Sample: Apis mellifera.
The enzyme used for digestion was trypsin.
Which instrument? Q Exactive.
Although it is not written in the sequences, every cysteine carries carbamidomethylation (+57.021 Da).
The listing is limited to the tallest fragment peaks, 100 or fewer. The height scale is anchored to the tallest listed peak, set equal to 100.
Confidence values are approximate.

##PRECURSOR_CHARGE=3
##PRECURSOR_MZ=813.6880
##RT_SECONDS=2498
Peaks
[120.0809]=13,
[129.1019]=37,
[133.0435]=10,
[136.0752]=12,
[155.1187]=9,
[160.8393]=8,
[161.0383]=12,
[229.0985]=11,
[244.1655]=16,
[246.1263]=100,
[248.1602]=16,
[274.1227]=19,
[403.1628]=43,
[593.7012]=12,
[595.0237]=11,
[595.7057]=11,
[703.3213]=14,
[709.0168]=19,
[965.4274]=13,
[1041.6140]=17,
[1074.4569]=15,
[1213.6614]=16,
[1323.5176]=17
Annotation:
248.16 y2+
965.43 y8+
274.12 b2+
403.16 b3+
129.10 y1-H2O+
1074.46 y18-H2O++
133.04 a1+
246.13 a2+
Best hit: CLELNEEDLDDKCDELAETK, probability 60%
Precursor neutral mass: 2438.042 Da